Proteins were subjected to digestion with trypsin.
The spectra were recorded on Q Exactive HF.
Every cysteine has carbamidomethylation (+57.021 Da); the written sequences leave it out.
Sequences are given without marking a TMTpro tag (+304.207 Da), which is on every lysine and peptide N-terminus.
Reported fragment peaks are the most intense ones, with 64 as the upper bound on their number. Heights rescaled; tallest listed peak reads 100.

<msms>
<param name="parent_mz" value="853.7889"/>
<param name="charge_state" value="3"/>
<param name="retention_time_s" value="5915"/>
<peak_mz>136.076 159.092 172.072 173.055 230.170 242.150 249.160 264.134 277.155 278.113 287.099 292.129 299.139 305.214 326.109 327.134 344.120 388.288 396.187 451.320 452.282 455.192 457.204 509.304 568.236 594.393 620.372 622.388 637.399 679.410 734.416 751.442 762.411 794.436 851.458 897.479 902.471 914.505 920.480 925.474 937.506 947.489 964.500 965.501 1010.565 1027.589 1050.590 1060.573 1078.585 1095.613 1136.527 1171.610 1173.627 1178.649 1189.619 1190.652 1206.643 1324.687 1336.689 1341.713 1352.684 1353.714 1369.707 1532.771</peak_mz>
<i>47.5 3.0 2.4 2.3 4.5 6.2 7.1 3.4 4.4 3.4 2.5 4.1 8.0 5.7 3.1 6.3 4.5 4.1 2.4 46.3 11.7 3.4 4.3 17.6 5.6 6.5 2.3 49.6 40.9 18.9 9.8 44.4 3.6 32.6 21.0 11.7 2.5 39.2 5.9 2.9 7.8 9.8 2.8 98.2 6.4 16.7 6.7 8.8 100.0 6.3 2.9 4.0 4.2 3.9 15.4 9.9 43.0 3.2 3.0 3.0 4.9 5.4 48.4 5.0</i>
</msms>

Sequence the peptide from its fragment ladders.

Precursor m/z 853.7889 at 3+ works out to 2558.345 Da neutral mass.

y series from the C-terminal end, starting value H2O + H+ (19.018):
y1 451.320: +432.302 = K(+304.21)
y2 637.399: +186.079 = W
y3 751.442: +114.043 = N
y4 914.505: +163.063 = Y
y5 1027.589: +113.084 = L/I
y6 1190.652: +163.063 = Y
y7 1353.714: +163.062 = Y
The whole peptide (MH+) lies 1205.64 above the last y ion, matching residues not identified by this step

b-ion ladder, read starting at the N-terminus, from a single proton (1.007):
b1 452.282: +451.275 = F with the terminal +304.21
b2 509.304: +57.022 = G
b3 622.388: +113.084 = L/I
b4 679.410: +57.022 = G
b5 794.436: +115.026 = D
b6 851.458: +57.022 = G
b7 965.501: +114.043 = N
b8 1078.585: +113.084 = L/I
b9 1206.643: +128.058 = Q
b10 1369.707: +163.064 = Y
b11 1532.771: +163.064 = Y

The match is the peptide FGIGDGNLQYYLYNWK. Its calculated mass is 2558.345 Da. The ladders do not distinguish L from I.

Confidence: secure
Assignments:
- b8, 1078.585
- b7, 965.501
- b3, 622.388
- b10, 1369.707
- Y immonium, 136.076
- y1, 451.320
- y3, 751.442
- b9, 1206.643
- y2, 637.399
- y4, 914.505
- b5, 794.436
- b6, 851.458
- b4, 679.410
- b2, 509.304
- y5, 1027.589
- b9-NH3, 1189.619
- y4-NH3, 897.479
- b1, 452.282
- y6, 1190.652
- b7-H2O, 947.489
- y3-NH3, 734.416
- b8-H2O, 1060.573
- int YY-CO, 299.139
- a7, 937.506
- int YL-CO, 249.160
- a8, 1050.590
- a3, 594.393
- y5-NH3, 1010.565
- int YY, 327.134
- int LQ, 242.150
- intact tag, 305.214
- y7, 1353.714
- b11, 1532.771
- b10-NH3, 1352.684
- int GDGN, 344.120
- int YL, 277.155
- y6-NH3, 1173.627
- int QY, 292.129
- a9, 1178.649
- int QY-CO, 264.134
- int QYY, 455.192
- int YN, 278.113
- W immonium, 159.092
- y7-NH3, 1336.689
- a10, 1341.713
- int DGN, 287.099
- int GN, 172.072
- y2-NH3, 620.372
- int GD, 173.055